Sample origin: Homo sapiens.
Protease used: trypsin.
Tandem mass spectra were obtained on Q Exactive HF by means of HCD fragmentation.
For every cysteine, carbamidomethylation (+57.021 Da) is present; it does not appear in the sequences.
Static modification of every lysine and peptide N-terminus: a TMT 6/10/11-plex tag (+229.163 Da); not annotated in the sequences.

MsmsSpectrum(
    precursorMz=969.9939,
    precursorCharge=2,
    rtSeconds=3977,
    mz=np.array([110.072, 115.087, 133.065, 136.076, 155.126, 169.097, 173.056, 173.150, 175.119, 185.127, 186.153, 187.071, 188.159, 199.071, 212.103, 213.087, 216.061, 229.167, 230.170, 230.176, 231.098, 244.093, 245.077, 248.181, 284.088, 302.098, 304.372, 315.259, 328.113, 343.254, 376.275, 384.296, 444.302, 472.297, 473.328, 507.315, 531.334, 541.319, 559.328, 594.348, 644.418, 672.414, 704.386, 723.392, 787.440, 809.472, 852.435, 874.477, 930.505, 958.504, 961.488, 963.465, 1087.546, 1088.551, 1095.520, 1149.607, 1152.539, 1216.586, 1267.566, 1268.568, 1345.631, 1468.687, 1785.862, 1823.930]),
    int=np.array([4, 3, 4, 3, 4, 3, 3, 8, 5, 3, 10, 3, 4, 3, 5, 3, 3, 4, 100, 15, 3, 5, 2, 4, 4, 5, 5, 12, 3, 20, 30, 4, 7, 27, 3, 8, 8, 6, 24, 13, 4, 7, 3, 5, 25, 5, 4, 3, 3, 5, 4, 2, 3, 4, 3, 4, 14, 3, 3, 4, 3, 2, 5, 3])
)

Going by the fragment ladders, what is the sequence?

In neutral form, the 2+ precursor at m/z 969.9939 has a mass of 1937.973 Da.

From a start of water plus a proton (19.018), the y ions read from the C-terminal end:
y1 376.275: +357.257 = K(+229.16)
y2 507.315: +131.040 = M
y3 594.348: +87.033 = S
y4 723.392: +129.044 = E
y5 852.435: +129.043 = E
y7 1095.520: +243.085 = tentatively D + Q, or E + N, or G + W, order unknown
y8 1152.539: +57.019 = G
y9 1267.566: +115.027 = D
Last y ion to whole peptide (MH+): 671.41 = residues left unassigned

Series: b; read from: N-terminus; start: a proton (1.007):
b1 343.254: +342.247 = L/I with the terminal +229.16
b2 472.297: +129.043 = E
b3 559.328: +87.031 = S
b4 672.414: +113.086 = L/I
b5 787.440: +115.026 = D
b7 958.504: +171.064 = tentatively G + N, order unknown
b8 1087.546: +129.042 = E
b9 1216.586: +129.040 = E
b10 1345.631: +129.045 = E
From: last b ion; to: whole peptide (MH+ - H2O); difference: 575.34 = residues left unassigned

Between the cleavages of b 958.504 and y 1095.520, by the precursor mass: 114.04 = N

The match is the peptide LESIDGNEEESMK. Its calculated mass is 1937.966 Da. These steps cannot tell L from I.

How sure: 0.99
What each peak is:
230.170	intact tag
376.275	y1
472.297	b2
787.440	b5
559.328	b3
343.254	b1
1152.539	y8
594.348	y3
315.259	a1
507.315	y2
531.334	a3
672.414	b4
444.302	a2
541.319	b3-H2O
244.093	int NE
958.504	b7
723.392	y4
852.435	y5
1268.568	y9+i
1088.551	b8+i
644.418	a4
173.056	int DG
1087.546	b8
1095.520	y7
1267.566	y9
1345.631	b10
930.505	a7
1216.586	b9
963.465	y6-H2O